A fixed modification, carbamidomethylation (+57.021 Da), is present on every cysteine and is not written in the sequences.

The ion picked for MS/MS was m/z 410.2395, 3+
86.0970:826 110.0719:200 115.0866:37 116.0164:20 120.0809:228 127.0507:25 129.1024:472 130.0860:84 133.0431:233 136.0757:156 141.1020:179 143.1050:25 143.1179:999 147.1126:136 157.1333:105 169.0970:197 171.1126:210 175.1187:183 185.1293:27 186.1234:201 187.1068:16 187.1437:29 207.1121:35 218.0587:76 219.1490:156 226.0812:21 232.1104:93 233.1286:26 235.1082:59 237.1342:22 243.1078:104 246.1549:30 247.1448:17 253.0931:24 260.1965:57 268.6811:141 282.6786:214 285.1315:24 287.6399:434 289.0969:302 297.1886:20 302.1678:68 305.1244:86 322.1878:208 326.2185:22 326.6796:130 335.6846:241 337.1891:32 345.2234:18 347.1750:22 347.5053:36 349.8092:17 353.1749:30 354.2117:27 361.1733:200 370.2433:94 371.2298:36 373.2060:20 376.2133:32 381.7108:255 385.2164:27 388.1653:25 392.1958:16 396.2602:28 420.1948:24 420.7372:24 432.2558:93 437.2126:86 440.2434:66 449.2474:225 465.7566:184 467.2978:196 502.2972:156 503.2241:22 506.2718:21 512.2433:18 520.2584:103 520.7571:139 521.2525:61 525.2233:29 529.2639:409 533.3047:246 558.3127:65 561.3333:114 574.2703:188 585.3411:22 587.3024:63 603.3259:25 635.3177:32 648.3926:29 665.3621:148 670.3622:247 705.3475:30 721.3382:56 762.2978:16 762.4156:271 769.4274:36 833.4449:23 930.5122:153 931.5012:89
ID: LGKPAPYNQIK (very high, 99%)
Modifications: none | Precursor error: -0.7 ppm | Bonds covered: 9 of 10 | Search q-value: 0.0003 | From protein: Glyceraldehyde-3-phosphate dehydrogenase (PSYICH_LOCUS6819, A0A9P0CQT7)
Fragment annotation: 143.1179 is a2, 86.0970 is imm L/I, 129.1024 is y1-H2O, 762.4156 is y6, 381.7108 is y6++, 282.6786 is b6++, 171.1126 is b2, 467.2978 is b5, 465.7566 is y8++, 141.1020 is b3-H2O++, 502.2972 is y4, 136.0757 is imm Y, 930.5122 is y8, 665.3621 is y5, 147.1126 is y1, 370.2433 is y3-H2O, 130.0860 is y1-NH3, 558.3127 is y10++, 260.1965 is y2, 371.2298 is y3-NH3, 396.2602 is b4, 354.2117 is int(GKPA), 833.4449 is y7, 503.2241 is int(PYNQ)
Likely co-fragmented peptide: GLCGAVHTSVAR/3 at m/z 409.88, with 175.1187 is y1, 246.1549 is y2, 345.2234 is y3, 388.1653 is b4, 432.2558 is y4, 533.3047 is y5, 670.3622 is y6, 769.4274 is y7

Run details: Organism(s): Psylliodes chrysocephalus. Experimental condition: material: whole body, adult females (pool of 4). Digestion protease: trypsin. MS2 spectra: HCD, acquired on Q Exactive.